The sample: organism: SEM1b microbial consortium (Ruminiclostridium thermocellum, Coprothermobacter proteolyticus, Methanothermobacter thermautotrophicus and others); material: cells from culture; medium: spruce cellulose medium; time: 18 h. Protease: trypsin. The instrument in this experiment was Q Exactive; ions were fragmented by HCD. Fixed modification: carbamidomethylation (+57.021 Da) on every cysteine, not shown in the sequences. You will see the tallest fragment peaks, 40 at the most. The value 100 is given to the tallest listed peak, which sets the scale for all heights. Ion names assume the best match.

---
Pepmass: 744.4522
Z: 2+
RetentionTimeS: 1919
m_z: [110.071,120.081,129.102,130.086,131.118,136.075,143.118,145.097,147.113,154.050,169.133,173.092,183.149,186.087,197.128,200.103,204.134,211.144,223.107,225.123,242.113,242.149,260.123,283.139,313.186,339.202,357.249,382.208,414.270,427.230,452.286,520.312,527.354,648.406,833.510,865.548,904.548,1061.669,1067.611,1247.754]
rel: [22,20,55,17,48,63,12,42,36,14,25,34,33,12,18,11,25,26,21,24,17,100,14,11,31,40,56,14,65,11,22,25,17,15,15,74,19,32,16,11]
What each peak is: y1-H2O (129.10) | y1-NH3 (130.09) | y1 (147.11) | y2 (204.13) | b2-NH3 (225.12) | b2 (242.15) | internal ANP (283.14) | b3 (313.19) | internal PIQ (339.20) | internal ANPV (382.21) | y4 (414.27) | b4 (427.23) | internal PIQL (452.29) | y5 (527.35) | internal PVPIQL (648.41) | y8 (865.55) | y10 (1061.67)
Leading candidate: LQANPVPIQLPIGK (99%)
Modified residues: none; Calculated monoisotopic mass: 1486.8871 Da; Error: +1.8 ppm; Intensity explained: 51%; Backbone bonds with an ion: 8 of 13; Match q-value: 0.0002; Protein: Elongation factor G (fusA, A3DIZ9); Protein's organism: Acetivibrio thermocellus; Measured neutral mass: 1486.890 Da